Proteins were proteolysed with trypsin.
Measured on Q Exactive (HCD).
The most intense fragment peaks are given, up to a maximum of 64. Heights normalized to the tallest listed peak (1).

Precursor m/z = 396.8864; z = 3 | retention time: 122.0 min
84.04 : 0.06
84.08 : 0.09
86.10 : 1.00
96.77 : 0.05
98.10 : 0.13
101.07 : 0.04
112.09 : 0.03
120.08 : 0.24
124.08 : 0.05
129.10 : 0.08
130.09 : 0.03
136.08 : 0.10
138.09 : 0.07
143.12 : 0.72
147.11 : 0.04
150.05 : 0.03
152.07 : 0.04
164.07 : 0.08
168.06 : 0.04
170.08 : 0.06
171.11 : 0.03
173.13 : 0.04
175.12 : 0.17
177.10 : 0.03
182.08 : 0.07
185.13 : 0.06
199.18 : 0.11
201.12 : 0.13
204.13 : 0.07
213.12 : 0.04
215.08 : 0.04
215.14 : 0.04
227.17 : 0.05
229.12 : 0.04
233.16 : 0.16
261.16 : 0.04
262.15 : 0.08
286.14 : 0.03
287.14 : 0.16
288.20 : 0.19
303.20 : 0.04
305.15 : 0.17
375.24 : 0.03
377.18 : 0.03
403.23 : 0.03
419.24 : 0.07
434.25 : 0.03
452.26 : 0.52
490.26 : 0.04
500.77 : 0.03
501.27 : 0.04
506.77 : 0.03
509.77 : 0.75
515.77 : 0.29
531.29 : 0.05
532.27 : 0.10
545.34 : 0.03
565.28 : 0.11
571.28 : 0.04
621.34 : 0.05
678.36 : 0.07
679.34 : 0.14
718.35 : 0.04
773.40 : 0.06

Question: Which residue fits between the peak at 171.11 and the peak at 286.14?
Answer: The spacing comes out at 115.03. That corresponds to aspartate (D), residue mass 115.03.

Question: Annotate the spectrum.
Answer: Q-NH3 immonium 84.04, L/I immonium 86.10, Q immonium 101.07, R-NH3 immonium 112.09, F immonium 120.08, a(1) 143.12, b(1) 171.11, int. LS-CO 173.13, y(1) 175.12, int. LS 201.12, int. DL 229.12, b(2) 286.14, y(3) 419.24, y(7)++ 452.26, y(8)-H2O++ 500.77, y(8)++ 509.77, y(6)-NH3 773.40

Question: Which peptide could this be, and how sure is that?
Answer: [+57.0215]-IDLSQRPFR [0.85]